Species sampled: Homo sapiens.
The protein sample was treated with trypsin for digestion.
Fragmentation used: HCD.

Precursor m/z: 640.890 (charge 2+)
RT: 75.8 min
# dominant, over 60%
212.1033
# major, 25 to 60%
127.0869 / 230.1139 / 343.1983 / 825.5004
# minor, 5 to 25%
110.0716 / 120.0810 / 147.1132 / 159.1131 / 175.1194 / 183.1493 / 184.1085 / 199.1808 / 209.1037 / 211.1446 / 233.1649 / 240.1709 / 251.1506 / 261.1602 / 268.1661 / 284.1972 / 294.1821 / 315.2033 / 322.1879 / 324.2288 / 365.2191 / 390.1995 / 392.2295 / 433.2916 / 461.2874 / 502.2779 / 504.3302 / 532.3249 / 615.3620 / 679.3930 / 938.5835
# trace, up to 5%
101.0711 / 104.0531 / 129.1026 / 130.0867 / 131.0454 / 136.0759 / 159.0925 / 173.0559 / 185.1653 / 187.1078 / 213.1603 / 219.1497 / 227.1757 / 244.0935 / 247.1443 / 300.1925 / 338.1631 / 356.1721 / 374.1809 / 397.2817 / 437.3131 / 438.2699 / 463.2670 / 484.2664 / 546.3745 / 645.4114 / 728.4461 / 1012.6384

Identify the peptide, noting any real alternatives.
[Carbamyl]-SVIIPLLHAFK
Probability correct: 99%

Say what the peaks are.
110.0716  imm H
120.0810  imm F
129.1026  y(1)-H2O
130.0867  y(1)-NH3
131.0454  b(1)
147.1132  y(1)
183.1493  internal IP-CO
185.1653  internal VI-CO
199.1808  internal II-CO
209.1037  internal HA
211.1446  internal IP
212.1033  b(2)-H2O
213.1603  internal VI
227.1757  internal II
230.1139  b(2)
251.1506  internal LH
294.1821  y(2)
315.2033  a(3)
322.1879  internal LHA
324.2288  internal IIP
343.1983  b(3)
356.1721  internal HAF
365.2191  y(3)
437.3131  internal IIPL
438.2699  b(4)-H2O
461.2874  y(8)-NH3++
484.2664  y(4)-H2O
502.2779  y(4)
532.3249  internal PLLHA
615.3620  y(5)
679.3930  internal PLLHAF
728.4461  y(6)
825.5004  y(7)
938.5835  y(8)

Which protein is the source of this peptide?
Lysosomal-trafficking regulator (LYST, Q99698), residues 590 to 600.